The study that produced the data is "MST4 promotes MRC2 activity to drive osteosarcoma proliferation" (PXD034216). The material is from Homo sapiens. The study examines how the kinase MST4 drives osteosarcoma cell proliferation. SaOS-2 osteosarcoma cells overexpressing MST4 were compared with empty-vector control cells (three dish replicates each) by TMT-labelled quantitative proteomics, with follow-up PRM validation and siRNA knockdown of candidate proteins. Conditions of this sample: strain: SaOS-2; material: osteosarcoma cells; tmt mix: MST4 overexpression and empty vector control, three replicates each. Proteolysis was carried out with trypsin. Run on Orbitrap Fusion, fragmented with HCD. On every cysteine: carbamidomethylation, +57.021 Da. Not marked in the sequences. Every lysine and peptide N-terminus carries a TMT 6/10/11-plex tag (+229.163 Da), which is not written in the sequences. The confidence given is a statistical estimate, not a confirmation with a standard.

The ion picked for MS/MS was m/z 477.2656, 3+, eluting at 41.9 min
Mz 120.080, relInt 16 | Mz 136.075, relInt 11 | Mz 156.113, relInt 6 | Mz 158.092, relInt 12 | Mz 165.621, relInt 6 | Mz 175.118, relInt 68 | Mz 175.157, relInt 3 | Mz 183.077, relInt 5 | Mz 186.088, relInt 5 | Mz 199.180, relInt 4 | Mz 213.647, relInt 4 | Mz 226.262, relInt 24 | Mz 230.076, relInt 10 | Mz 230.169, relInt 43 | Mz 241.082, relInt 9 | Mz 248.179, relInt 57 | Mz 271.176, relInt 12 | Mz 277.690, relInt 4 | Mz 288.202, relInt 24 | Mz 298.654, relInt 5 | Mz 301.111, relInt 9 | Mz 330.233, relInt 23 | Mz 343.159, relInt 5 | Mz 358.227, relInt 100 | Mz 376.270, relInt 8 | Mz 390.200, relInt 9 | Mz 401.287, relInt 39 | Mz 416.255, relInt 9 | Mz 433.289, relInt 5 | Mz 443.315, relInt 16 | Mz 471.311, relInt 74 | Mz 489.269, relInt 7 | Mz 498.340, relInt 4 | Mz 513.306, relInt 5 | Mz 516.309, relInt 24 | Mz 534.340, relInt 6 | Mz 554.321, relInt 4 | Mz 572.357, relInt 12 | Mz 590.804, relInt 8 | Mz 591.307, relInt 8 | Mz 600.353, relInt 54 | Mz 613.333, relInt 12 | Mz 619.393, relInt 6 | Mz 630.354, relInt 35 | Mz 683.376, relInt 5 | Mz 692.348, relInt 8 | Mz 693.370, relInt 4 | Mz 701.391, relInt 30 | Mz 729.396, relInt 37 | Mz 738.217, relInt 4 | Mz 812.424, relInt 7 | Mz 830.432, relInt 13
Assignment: QLEEANDLLR - secure, 99%
Monoisotopic mass: 1428.7775 Da
Precursor error: -1.8 ppm
Share of listed intensity explained: 73%
Protein match: Rho-associated protein kinase 1 (ROCK1, Q13464)
Species: Homo sapiens
Matched peaks:
ion	m/z
y1-NH3	158.092
y1	175.118
int(AN)	186.088
int(ND)	230.076
whole tag	230.169
y2-NH3	271.176
y2	288.202
int(AND)	301.111
a1	330.233
int(NDL)	343.159
b1	358.227
y3	401.287
a2	443.315
b2	471.311
y4	516.309
a3	572.357
b3	600.353
y5-NH3	613.333
y5	630.354
y6-H2O	683.376
y6	701.391
b4	729.396
y7-H2O	812.424
y7	830.432